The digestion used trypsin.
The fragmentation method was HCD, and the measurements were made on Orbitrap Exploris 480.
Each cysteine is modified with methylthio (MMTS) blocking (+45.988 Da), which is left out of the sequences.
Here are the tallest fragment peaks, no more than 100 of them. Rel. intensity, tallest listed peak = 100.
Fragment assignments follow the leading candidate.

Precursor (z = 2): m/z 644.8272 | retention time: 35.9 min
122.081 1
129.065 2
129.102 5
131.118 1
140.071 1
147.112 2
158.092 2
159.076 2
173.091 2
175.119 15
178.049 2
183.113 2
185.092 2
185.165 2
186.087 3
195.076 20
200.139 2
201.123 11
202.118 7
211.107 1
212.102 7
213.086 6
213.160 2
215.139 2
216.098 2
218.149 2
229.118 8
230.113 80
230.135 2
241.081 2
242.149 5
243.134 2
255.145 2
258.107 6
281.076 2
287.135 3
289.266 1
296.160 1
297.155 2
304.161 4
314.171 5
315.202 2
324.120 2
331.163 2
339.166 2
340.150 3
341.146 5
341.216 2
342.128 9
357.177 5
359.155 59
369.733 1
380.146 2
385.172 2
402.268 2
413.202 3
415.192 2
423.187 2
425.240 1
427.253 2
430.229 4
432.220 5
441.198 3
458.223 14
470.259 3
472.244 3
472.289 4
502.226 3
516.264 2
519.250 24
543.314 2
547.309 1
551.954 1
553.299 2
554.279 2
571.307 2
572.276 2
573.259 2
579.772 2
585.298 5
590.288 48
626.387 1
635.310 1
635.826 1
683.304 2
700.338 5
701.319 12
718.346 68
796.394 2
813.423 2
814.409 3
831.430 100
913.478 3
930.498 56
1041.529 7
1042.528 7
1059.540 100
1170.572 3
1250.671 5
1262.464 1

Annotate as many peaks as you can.
175.119 y1
304.161 y2
432.220 y3
519.250 y4
590.288 y5
718.346 y6
831.430 y7
930.498 y8
1059.540 y9
230.113 b2
359.155 b3
458.223 b4
571.307 b5
158.092 y1-NH3
287.135 y2-NH3
415.192 y3-NH3
502.226 y4-NH3
572.276 y5-H2O
573.259 y5-NH3
700.338 y6-H2O
701.319 y6-NH3
813.423 y7-H2O
814.409 y7-NH3
913.478 y8-NH3
1041.529 y9-H2O
1170.572 y10-NH3
585.298 y10-H2O(2+)
212.102 b2-H2O
213.086 b2-NH3
341.146 b3-H2O
342.128 b3-NH3
441.198 b4-NH3
553.299 b5-H2O
554.279 b5-NH3
202.118 a2
331.163 a3
430.229 a4
543.314 a5
635.826 precursor-H2O(2+)
159.076 internal-AS
185.165 internal-VL-CO
201.123 internal-EV-CO
211.107 internal-EV-H2O
213.160 internal-VL
216.098 internal-SQ
229.118 internal-EV
242.149 internal-LQ
258.107 internal-QE
339.166 internal-QEV-H2O
341.216 internal-VLQ
357.177 internal-QEV
470.259 internal-QEVL
1042.528 y9-H2O M+1

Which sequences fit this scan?
TQEVLQASQER (confident, 99%)

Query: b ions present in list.
b2, b3, b4 and b5.

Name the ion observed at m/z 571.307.
The peak at m/z 571.307 is assigned to b5, which represents the first 5 residues (TQEVL), charge 1+.

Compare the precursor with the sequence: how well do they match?
m/z calculated: 644.8282. Resulting error: -1.6 ppm.